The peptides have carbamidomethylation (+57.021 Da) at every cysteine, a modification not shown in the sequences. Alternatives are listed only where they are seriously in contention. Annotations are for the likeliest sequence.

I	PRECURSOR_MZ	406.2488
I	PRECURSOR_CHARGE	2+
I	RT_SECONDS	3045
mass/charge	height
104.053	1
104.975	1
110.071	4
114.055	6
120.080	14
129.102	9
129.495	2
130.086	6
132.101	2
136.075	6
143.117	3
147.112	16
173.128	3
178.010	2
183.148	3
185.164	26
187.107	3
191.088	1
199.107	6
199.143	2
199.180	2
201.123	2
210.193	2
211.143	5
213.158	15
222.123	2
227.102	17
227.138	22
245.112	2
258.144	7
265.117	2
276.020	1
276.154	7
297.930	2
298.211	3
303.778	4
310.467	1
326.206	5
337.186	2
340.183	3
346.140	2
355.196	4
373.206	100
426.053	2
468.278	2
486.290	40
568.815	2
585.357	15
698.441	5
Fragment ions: {"y1": 147.112, "y2": 276.154, "y3": 373.206, "y4": 486.290, "y5": 585.357, "y6": 698.441, "b1": 114.055, "b2": 227.138, "b3": 326.206, "y1-H2O": 129.102, "y1-NH3": 130.086, "y2-H2O": 258.144, "y3-H2O": 355.196, "y4-H2O": 468.278, "a2": 199.143, "a3": 298.211, "int. IP-CO": 183.148, "int. LV-CO": 185.164, "int. PE-CO": 199.107, "int. IP": 211.143, "int. LV": 213.158, "int. PE": 227.102, "int. IPE": 340.183}
Possible peptides:
1) (+42.01)-ALVIPEK [99%]
Molecular formula: C38H66N8O11 | Theoretical neutral mass: 810.4851 Da | Precursor error: -2.5 ppm | Cleavages seen: 6 of 6 | Stretches of unproven order: none

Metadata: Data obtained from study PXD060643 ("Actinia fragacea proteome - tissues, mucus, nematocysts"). Biological source: Actinia fragacea. Conditions of this sample: extract: SDT buffer protein extract, trypsin digest. Digest: trypsin. Peptides were fragmented with HCD and the spectra were recorded on Q Exactive HF.